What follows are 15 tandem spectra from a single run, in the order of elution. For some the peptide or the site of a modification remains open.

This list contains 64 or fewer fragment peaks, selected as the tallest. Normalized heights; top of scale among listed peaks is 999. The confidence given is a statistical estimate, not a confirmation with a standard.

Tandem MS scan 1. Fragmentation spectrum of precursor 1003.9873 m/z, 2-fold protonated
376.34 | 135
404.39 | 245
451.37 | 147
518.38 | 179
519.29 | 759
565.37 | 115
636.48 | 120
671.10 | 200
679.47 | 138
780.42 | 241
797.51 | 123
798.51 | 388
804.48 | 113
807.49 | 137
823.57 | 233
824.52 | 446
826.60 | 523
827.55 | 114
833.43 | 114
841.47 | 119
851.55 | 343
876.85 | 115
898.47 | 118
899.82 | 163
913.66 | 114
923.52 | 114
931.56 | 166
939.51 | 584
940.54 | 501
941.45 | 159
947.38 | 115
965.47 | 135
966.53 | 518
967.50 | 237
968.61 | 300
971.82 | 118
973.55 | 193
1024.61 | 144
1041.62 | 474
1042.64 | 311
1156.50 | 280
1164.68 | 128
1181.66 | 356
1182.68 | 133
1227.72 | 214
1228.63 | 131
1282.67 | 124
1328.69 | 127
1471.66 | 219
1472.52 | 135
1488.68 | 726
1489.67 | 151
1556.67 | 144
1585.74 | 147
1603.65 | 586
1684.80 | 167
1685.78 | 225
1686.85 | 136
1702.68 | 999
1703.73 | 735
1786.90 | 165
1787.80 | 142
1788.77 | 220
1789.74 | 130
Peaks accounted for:
y1 +K[iTRAQ8plex]	451.37
y2 +N	565.37
y4 +TC[Carbamidomethyl]	826.60
y6 +TN[Deamidated]	1042.64
y7 +N	1156.50
y8 +A	1227.72
y9 +T	1328.69
y10 +C[Carbamidomethyl]	1488.68
y11 +D	1603.65
b1 +[iTRAQ8plex]-V	404.39
b2 +D	519.29
b3 +C[Carbamidomethyl]	679.47
b4 +T	780.42
b5 +A	851.55
b6 +N	965.47
b8 +TN[Deamidated]	1181.66
b9 +T	1282.67
b11 +C[Carbamidomethyl]N	1556.67
y5-H2O	923.52
y6-H2O	1024.61
y10-NH3	1471.66
y11-H2O	1585.74
b5-H2O	833.43
b8-NH3	1164.68
a1	376.34
a5	823.57
y4 13C	827.55
b8 13C	1182.68
y8 13C	1228.63
y10-NH3 13C	1472.52
y10 13C	1489.67
Interpretation: [iTRAQ8plex]-VDC[Carbamidomethyl]TANTN[Deamidated]TC[Carbamidomethyl]NK[iTRAQ8plex]
Estimated confidence: low
Next best: [iTRAQ8plex]-VDC[Carbamidomethyl]TAN[Deamidated]TNTC[Carbamidomethyl]NK[iTRAQ8plex] (very low)
The fragments leave the site open.

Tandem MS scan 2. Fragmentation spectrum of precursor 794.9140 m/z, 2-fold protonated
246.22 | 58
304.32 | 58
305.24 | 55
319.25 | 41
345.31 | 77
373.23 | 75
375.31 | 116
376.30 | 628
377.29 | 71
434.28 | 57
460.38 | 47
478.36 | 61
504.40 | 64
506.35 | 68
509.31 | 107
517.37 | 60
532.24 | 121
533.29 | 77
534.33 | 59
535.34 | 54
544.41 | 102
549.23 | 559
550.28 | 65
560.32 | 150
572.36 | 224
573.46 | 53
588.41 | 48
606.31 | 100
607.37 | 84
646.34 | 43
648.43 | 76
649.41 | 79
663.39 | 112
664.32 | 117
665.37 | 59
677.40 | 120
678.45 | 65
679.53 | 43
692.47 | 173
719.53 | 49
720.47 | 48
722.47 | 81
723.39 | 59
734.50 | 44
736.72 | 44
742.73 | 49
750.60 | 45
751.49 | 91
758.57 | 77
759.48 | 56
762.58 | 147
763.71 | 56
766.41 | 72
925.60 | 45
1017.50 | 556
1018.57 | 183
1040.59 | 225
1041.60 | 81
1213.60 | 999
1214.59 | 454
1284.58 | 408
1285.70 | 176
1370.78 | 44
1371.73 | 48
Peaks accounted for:
y2 +AR	246.22
y3 +E	375.31
y5 +SS	549.23
y6 +N[Deamidated]	664.32
y10	1017.50
y10 2+	509.31
y12 +PV	1213.60
b1 +[iTRAQ8plex]-A	376.30
b3 +PV	572.36
b7	925.60
b8 +N[Deamidated]	1040.59
y5-NH3	532.24
y6-H2O	646.34
a3	544.41
b1 13C	377.29
y5 13C	550.28
b3 13C	573.46
y6 13C	665.37
y10 13C	1018.57
b8 13C	1041.60
Interpretation: [iTRAQ8plex]-APVPGAQN[Deamidated]SSEAR
Estimated confidence: high
Theoretical neutral mass: 1587.8160 Da

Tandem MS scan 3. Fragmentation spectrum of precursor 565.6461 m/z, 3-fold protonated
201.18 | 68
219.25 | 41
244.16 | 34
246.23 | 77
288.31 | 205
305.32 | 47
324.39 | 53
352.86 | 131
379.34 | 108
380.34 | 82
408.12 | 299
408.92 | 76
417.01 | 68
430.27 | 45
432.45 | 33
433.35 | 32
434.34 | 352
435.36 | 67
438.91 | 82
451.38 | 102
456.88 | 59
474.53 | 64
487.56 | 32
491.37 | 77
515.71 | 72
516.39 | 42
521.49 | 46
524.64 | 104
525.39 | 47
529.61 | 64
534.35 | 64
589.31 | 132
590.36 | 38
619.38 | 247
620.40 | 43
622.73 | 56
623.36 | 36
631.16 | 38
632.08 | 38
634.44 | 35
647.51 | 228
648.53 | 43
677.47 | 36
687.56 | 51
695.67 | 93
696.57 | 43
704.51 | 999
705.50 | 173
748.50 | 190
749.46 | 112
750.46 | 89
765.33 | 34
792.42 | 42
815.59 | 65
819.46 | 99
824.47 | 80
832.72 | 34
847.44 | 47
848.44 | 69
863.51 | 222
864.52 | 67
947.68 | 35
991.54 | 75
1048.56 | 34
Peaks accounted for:
y1 +K[iTRAQ8plex]	451.38
y2 +T[Dehydrated]	534.35
y3 +L	647.51
y4 +G	704.51
y4 2+	352.86
y5 +Q	832.72
y5 2+	417.01
y6 +D	947.68
y6 2+	474.53
b1 +[iTRAQ8plex]-E	434.34
b2 +G	491.37
b3 +Q	619.38
b4 +E	748.50
b5 +D	863.51
b6 +Q	991.54
b7 +G	1048.56
b7 2+	524.64
y5-NH3	815.59
b1 13C	435.36
b3 13C	620.40
y3 13C	648.53
y4 13C	705.50
b4 13C	749.46
b5 13C	864.52
Interpretation: [iTRAQ8plex]-EGQEDQGLT[Dehydrated]K[iTRAQ8plex]
Estimated confidence: fairly high
Theoretical neutral mass: 1693.9096 Da

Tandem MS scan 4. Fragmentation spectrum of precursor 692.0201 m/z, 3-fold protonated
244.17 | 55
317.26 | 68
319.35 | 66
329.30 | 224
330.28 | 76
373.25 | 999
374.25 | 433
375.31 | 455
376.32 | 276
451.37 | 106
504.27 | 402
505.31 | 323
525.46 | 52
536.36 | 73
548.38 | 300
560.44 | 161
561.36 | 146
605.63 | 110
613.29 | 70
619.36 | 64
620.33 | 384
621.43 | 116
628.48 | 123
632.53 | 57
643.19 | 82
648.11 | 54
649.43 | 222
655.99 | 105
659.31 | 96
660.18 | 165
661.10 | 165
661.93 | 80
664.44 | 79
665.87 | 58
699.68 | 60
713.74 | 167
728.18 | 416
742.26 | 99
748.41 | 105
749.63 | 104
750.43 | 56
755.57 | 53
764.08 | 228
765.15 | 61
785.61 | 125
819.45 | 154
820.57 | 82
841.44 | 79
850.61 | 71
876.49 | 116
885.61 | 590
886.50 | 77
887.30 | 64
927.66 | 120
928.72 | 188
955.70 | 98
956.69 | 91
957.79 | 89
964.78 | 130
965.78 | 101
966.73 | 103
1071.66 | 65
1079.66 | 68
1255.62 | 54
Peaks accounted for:
y1 +K[iTRAQ8plex]	451.37
y2 +P	548.38
y3 +T	649.43
y7	1071.66
y7 2+	536.36
y9 +PS	1255.62
y9 2+	628.48
y12 2+ +GAA	728.18
y13 2+ +D	785.61
b3 +[iTRAQ8plex]-AED	620.33
b5 +GA	748.41
b6 +A	819.45
b12 2+	713.74
b13 2+ +T	764.08
y9-H2O 2+	619.36
b4-H2O	659.31
b3 13C	621.43
b6 13C	820.57
Interpretation: [iTRAQ8plex]-AEDGAAPSPSSETPK[iTRAQ8plex] with a sodium ion in place of a proton (+21.982 Da); the site is not settled
Estimated confidence: fairly high

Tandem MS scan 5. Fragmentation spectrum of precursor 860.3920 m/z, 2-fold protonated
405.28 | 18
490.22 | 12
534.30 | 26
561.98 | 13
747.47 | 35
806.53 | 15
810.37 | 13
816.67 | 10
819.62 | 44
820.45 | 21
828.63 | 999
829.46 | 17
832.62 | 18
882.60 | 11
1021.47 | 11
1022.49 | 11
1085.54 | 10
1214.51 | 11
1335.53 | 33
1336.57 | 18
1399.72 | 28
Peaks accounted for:
y3 +TER	405.28
y4 +E	534.30
b5	747.47
b10-NH3	1399.72
Interpretation: [iTRAQ8plex]-GGAEQFM[Dioxidation]EETER
Estimated confidence: low

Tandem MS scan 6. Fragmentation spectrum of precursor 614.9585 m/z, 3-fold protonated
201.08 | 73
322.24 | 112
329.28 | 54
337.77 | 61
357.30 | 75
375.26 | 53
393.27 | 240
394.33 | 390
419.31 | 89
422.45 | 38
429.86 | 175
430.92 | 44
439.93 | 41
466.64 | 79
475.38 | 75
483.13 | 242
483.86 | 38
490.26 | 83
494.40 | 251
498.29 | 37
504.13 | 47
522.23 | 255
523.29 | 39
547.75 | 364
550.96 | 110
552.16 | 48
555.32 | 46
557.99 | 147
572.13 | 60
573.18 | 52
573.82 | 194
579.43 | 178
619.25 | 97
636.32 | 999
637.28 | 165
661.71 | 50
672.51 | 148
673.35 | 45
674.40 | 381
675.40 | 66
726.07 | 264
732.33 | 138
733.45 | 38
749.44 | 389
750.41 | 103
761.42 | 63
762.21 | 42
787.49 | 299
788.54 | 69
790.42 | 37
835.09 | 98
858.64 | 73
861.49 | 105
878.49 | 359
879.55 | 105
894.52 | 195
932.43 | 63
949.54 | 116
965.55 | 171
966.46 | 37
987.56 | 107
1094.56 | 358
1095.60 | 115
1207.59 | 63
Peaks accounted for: none
Interpretation: unidentified

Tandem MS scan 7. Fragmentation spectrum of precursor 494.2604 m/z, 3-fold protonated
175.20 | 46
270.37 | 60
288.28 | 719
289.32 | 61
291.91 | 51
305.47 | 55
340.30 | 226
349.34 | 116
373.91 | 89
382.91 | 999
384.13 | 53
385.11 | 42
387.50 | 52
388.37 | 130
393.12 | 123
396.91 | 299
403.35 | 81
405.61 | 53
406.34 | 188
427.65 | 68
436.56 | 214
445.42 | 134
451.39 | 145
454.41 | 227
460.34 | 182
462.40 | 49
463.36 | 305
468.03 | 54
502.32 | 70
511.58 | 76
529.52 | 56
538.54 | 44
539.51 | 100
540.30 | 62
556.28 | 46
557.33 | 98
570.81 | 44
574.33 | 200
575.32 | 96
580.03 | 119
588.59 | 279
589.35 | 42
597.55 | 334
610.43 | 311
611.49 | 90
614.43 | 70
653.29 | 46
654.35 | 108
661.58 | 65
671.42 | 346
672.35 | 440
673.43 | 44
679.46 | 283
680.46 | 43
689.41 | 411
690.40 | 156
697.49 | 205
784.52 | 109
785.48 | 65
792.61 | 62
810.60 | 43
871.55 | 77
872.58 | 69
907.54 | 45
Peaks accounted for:
y1 +R	175.20
y2 +L	288.28
y3 +D	403.35
y4 +G	460.34
y5 +N	574.33
y6 +D[Dehydrated]	671.42
y7 +L	784.52
y7 2+	393.12
y8 +S	871.55
y8 2+	436.56
y10 2+ +GF	538.54
b1 +[iTRAQ8plex]-T	406.34
b2 +G	463.36
b3 +F	610.43
b4 +S	697.49
b4 2+	349.34
b5 +L	810.60
b6 +D[Dehydrated]	907.54
b6 2+	454.41
b9 2+ +NGD	597.55
y5-NH3	557.33
b4-H2O	679.46
b5-H2O 2+	396.91
b7-H2O 2+	502.32
b9-H2O 2+	588.59
b6-H2O 2+ or b2-H2O	445.42
y5 13C	575.32
b3 13C	611.49
b4-H2O 13C	680.46
y7 13C	785.48
Interpretation: [iTRAQ8plex]-TGFSLD[Dehydrated]NGDLR
Estimated confidence: medium
Next best: [iTRAQ8plex]-TGFS[Dehydrated]LDNGDLR (very low)
The fragments leave the site open.

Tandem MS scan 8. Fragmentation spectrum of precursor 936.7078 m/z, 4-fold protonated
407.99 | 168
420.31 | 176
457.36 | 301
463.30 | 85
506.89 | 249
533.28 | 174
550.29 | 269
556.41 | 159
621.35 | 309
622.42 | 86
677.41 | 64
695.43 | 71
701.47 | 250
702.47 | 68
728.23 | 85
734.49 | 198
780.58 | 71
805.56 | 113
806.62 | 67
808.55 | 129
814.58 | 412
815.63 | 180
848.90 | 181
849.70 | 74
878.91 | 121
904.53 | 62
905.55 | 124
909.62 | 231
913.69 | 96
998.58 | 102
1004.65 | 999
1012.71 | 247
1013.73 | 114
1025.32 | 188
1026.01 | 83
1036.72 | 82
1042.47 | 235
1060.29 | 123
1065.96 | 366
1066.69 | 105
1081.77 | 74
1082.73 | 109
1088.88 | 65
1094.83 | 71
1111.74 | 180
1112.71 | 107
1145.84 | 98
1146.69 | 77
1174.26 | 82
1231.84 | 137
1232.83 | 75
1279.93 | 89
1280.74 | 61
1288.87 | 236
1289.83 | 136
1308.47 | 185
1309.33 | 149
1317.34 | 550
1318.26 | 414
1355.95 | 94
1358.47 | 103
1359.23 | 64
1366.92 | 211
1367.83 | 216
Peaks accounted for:
y3 +C[Carbamidomethyl]QR	463.30
y4 +S	550.29
y5 +A	621.35
y6 +L	734.49
y7 +A	805.56
y18 2+	1025.32
y19 2+ +I	1081.77
y20 2+ +Q	1145.84
y21 2+ +G	1174.26
y22 2+ +N[Deamidated]	1231.84
y23 2+ +N	1288.87
y24 2+ +G	1317.34
y25 2+ +V	1366.92
b4	701.47
b5 +I	814.58
b6 +V	913.69
b6 2+	457.36
b7 +V	1012.71
b8 +V	1111.74
b23 2+	1355.95
b8-NH3	1094.83
b2 or y4-NH3	533.28
y5 13C	622.42
b4 13C	702.47
y7 13C	806.62
b5 13C	815.63
b7 13C	1013.73
b8 13C	1112.71
Interpretation: [iTRAQ8plex]-NNPAIVVVGNN[Deamidated]GQINYDHQNDGATQALASC[Carbamidomethyl]QR
Estimated confidence: low
Next best: [iTRAQ8plex]-NNPAIVVVGNNGQIN[Deamidated]YDHQNDGATQALASC[Carbamidomethyl]QR (very low); [iTRAQ8plex]-NNPAIVVVGN[Deamidated]NGQINYDHQNDGATQALASC[Carbamidomethyl]QR (very low); [iTRAQ8plex]-NNPAIVVVGNNGQINYDHQN[Deamidated]DGATQALASC[Carbamidomethyl]QR (very low)
The fragments leave the site open.

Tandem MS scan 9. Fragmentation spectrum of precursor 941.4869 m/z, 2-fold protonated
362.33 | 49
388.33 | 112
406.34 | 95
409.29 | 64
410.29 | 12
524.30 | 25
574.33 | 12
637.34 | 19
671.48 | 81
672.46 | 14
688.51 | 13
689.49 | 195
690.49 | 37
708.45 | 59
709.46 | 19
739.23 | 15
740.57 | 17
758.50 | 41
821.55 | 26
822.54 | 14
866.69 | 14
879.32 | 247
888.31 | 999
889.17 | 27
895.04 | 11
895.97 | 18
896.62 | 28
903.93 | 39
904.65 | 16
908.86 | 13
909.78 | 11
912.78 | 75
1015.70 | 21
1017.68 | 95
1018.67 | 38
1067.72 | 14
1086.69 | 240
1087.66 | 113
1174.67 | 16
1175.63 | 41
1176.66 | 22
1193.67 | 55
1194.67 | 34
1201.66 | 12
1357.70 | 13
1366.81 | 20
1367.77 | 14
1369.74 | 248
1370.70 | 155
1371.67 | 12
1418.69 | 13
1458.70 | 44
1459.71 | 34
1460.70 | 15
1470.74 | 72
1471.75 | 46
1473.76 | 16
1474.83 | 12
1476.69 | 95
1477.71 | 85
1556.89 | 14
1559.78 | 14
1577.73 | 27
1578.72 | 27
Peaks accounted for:
y3 +SFR	409.29
y4 +D	524.30
y6 +AI	708.45
y10	1193.67
y13 +PAD	1476.69
b1 +[iTRAQ8plex]-T	406.34
b4 +PAD	689.49
b8	1174.67
y9-H2O	1015.70
y10-H2O	1175.63
y13-H2O	1458.70
b4-H2O	671.48
y3 13C	410.29
b4-H2O 13C	672.46
y6 13C	709.46
y10 13C	1194.67
y13 13C	1477.71
Interpretation: [iTRAQ8plex]-TPADC[Carbamidomethyl]P[Oxidation]VIAIDSFR
Estimated confidence: medium

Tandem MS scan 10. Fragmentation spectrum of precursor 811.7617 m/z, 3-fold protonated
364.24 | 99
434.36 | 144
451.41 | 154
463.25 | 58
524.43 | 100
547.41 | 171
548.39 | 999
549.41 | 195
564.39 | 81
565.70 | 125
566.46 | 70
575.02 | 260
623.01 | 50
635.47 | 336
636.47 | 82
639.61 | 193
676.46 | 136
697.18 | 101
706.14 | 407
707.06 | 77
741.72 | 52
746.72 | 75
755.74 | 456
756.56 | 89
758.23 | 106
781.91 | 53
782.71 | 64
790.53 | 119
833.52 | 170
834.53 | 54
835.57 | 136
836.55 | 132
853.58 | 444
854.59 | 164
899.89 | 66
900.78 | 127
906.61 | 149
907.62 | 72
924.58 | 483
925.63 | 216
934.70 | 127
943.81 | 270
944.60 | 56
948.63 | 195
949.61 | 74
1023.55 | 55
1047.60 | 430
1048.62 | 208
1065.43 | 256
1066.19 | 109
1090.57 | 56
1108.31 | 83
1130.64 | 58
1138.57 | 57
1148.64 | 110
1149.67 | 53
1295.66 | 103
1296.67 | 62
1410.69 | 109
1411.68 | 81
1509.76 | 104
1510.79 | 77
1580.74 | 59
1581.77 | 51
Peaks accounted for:
y1 +K[iTRAQ8plex]	451.41
y2 +P	548.39
y3 +S	635.47
y4 +W[Dioxidation]	853.58
y5 +A	924.58
y6 +V	1023.55
y7 +D	1138.57
b1 +[iTRAQ8plex]-E	434.36
b2 +I	547.41
b3 +E	676.46
b6 +GSQ	948.63
b7 +V	1047.60
b7 2+	524.43
b8 +T	1148.64
b8 2+	575.02
b9 +F	1295.66
b10 +D	1410.69
b10 2+	706.14
b11 +V	1509.76
b11 2+	755.74
b12 +A	1580.74
b13 2+ +W[Dioxidation]	899.89
y4-H2O	835.57
y5-H2O	906.61
b8-H2O	1130.64
b9-H2O 2+	639.61
b10-H2O 2+	697.18
b12-H2O 2+	781.91
b14-H2O 2+	934.70
b14 2+ or y14 2+	943.81
y2 13C	549.41
y3 13C	636.47
y4 13C	854.59
y5 13C	925.63
b6 13C	949.61
b7 13C	1048.62
b8 13C	1149.67
b9 13C	1296.67
b10 13C	1411.68
b11 13C	1510.79
b12 13C	1581.77
Interpretation: [iTRAQ8plex]-EIEGSQVTFDVAW[Dioxidation]SPK[iTRAQ8plex]
Estimated confidence: fairly high
Theoretical neutral mass: 2432.2685 Da

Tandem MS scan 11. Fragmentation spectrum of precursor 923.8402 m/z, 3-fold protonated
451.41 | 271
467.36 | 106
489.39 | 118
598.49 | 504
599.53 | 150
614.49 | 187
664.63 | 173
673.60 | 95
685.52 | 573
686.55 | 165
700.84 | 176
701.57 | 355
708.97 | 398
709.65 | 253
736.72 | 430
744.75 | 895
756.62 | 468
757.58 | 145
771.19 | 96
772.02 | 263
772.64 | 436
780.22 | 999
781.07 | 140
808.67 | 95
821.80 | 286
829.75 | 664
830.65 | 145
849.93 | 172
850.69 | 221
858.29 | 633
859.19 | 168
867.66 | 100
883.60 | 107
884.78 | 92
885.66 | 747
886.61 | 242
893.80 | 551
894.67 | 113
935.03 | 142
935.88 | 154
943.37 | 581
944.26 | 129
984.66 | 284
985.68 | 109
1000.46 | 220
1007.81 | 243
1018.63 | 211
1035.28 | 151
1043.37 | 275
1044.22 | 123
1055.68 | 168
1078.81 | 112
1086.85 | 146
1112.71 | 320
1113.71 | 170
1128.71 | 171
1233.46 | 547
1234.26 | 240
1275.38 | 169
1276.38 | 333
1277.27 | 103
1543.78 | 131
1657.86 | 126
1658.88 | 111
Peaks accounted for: none
Interpretation: no peptide assigned

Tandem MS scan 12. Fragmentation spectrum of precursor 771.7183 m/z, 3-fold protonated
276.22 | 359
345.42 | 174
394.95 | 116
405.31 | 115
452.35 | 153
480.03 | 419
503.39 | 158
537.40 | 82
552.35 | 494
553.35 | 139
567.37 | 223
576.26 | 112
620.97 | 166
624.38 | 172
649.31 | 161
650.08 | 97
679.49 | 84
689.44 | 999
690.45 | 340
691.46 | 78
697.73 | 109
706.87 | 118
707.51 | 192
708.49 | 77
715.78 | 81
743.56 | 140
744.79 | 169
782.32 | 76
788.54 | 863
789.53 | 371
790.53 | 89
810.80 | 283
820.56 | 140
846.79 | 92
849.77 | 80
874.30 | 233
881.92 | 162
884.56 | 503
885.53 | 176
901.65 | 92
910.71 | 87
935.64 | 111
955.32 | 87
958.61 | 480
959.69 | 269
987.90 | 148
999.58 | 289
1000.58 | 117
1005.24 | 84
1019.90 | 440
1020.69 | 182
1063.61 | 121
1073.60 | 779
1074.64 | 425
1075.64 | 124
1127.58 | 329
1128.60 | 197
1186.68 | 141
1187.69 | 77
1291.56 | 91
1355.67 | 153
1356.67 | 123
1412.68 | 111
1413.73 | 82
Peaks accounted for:
y2 +TR	276.22
y3 +E	405.31
y4 +F	552.35
y5 +H	689.44
y5 2+	345.42
y6 +V	788.54
y6 2+	394.95
y7 +I	901.65
y8 +G	958.61
y8 2+	480.03
y9 +D	1073.60
y9 2+	537.40
y10 +I	1186.68
y12 2+ +DQ	715.78
y15 2+ +GFI	874.30
b1 +[iTRAQ8plex]-M[Oxidation]	452.35
b2 +N[Deamidated]	567.37
b3 +G	624.38
b5 +FI	884.56
b6 +D	999.58
b7 +Q	1127.58
b8 2+ +I	620.97
b9 +D	1355.67
b10 +G	1412.68
b13 2+ +IVH	881.92
b14 2+ +F	955.32
b15 2+ +E	1019.90
y4 13C	553.35
y5 13C	690.45
y6 13C	789.53
b5 13C	885.53
y8 13C	959.69
b6 13C	1000.58
y9 13C	1074.64
b7 13C	1128.60
y10 13C	1187.69
b9 13C	1356.67
b10 13C	1413.73
Interpretation: [iTRAQ8plex]-M[Oxidation]N[Deamidated]GFIDQIDGIVHFETR
Estimated confidence: high
Theoretical neutral mass: 2312.1414 Da

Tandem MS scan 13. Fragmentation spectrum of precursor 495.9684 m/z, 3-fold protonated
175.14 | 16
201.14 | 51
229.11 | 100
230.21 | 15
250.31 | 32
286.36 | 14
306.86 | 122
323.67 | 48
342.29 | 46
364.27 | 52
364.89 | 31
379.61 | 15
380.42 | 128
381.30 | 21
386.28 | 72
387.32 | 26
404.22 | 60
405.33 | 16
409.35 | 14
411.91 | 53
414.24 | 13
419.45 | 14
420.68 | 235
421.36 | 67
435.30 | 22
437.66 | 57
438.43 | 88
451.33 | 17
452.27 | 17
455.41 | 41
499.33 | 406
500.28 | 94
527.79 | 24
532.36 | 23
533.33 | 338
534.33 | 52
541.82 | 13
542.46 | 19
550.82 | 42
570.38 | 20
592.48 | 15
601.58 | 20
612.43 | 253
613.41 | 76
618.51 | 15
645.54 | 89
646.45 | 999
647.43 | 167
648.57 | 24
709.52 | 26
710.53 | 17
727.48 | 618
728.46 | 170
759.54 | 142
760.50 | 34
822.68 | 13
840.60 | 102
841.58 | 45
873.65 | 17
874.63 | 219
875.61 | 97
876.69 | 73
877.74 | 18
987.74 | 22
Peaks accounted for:
y3 +T[Dehydrated]QR	386.28
y4 +L	499.33
y4 2+	250.31
y5 +I	612.43
y5 2+	306.86
y6 +D	727.48
y6 2+	364.27
y7 +I	840.60
y7 2+	420.68
b2 +[iTRAQ8plex]-DL	533.33
b3 +L	646.45
b4 +I	759.54
b4 2+	380.42
b5 +D	874.63
b6 +I	987.74
b7 2+ +L	550.82
y7-H2O 2+	411.91
y3 13C	387.32
y4 13C	500.28
b2 13C	534.33
y5 13C	613.41
b3 13C	647.43
y6 13C	728.46
b4 13C	760.50
y7 13C	841.58
b5 13C	875.61
Interpretation: [iTRAQ8plex]-DLLIDILT[Dehydrated]QR
Estimated confidence: medium

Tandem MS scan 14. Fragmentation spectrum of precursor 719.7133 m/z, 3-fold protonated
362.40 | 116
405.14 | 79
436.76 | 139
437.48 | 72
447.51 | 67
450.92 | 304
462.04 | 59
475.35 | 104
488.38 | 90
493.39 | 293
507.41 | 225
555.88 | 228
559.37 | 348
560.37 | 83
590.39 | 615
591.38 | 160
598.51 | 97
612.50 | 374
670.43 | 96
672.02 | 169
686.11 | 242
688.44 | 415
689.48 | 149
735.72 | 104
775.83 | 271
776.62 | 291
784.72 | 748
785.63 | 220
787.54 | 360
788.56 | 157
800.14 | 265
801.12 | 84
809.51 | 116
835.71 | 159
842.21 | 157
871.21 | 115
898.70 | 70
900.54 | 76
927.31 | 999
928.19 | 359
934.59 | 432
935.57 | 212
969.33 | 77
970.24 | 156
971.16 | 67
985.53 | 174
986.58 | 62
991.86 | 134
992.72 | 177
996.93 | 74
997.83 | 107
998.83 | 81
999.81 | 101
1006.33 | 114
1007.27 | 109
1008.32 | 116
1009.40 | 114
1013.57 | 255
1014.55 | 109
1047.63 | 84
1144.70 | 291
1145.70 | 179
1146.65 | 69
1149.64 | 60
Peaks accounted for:
y4	488.38
y5 +A	559.37
y6 +E	688.44
y7 +V	787.54
y8 +F	934.59
y9 +L	1047.63
y10 +P	1144.70
y14 2+	842.21
y15 2+ +I	898.70
b1 +[iTRAQ8plex]-G	362.40
b2 +I	475.35
b5 +D[Cation:Na]QC[Carbamidomethyl]	900.54
b5 2+	450.92
b6 +I	1013.57
b8 2+ +PL	612.50
b9 2+ +F	686.11
b10 2+ +V	735.72
b11 2+ +E	800.14
b12 2+ +A	835.71
b13 2+ +A	871.21
b14 2+ +L	927.31
y6-H2O	670.43
a2	447.51
a6	985.53
y5 13C	560.37
y6 13C	689.48
y7 13C	788.56
y8 13C	935.57
b6 13C	1014.55
y10 13C	1145.70
Interpretation: [iTRAQ8plex]-GIDQC[Carbamidomethyl]IPLFVEAALER with a sodium ion in place of a proton (+21.982 Da); the site is not settled
Estimated confidence: fairly high

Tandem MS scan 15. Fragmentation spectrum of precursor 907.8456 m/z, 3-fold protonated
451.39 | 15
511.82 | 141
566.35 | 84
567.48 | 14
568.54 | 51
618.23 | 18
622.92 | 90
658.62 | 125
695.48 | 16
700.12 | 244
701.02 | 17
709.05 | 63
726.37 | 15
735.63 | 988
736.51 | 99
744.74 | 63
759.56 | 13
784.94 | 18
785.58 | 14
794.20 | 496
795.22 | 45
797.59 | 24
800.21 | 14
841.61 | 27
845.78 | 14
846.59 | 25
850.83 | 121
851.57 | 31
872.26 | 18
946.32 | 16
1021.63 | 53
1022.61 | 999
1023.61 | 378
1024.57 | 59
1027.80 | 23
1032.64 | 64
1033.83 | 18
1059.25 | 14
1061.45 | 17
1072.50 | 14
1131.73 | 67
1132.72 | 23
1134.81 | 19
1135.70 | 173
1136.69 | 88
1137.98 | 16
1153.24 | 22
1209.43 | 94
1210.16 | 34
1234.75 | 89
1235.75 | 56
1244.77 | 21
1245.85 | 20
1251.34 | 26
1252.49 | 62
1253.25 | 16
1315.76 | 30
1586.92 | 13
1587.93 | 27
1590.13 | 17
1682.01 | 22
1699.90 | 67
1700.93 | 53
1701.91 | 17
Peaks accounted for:
y1 +K[iTRAQ8plex]	451.39
y3 +W[Dioxidation]Q	797.59
y5 +PQ	1022.61
y5 2+	511.82
y6 +I	1135.70
y6 2+	568.54
y7 +V	1234.75
b5	846.59
b7 +GE	1032.64
b8 +V	1131.73
b8 2+	566.35
b9 +L	1244.77
b9 2+	622.92
b10 +A	1315.76
b10 2+	658.62
b11 2+ +T	709.05
b12 2+ +A	744.74
b13 +V	1586.92
b13 2+	794.20
b14 +I	1699.90
b14 2+	850.83
b11-H2O 2+	700.12
b12-H2O 2+	735.63
b14-H2O	1682.01
b14-H2O 2+	841.61
y5 13C	1023.61
b7 13C	1033.83
b8 13C	1132.72
y6 13C	1136.69
y7 13C	1235.75
b9 13C	1245.85
b14 13C	1700.93
Interpretation: [iTRAQ8plex]-EIADLGEVLATAVIPQW[Dioxidation]QK[iTRAQ8plex]
Estimated confidence: fairly high
Theoretical neutral mass: 2720.5210 Da

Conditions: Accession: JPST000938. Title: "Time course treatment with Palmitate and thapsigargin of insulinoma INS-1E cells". Taxonomy: Rattus rattus. Sample details: material: INS-1E insulinoma cells; strain: INS-1E. enzyme=trypsin. The fragmentation method was CID, and the measurements were made on LTQ Orbitrap Velos. Fragment masses are of low resolution, good to about 0.5 m/z.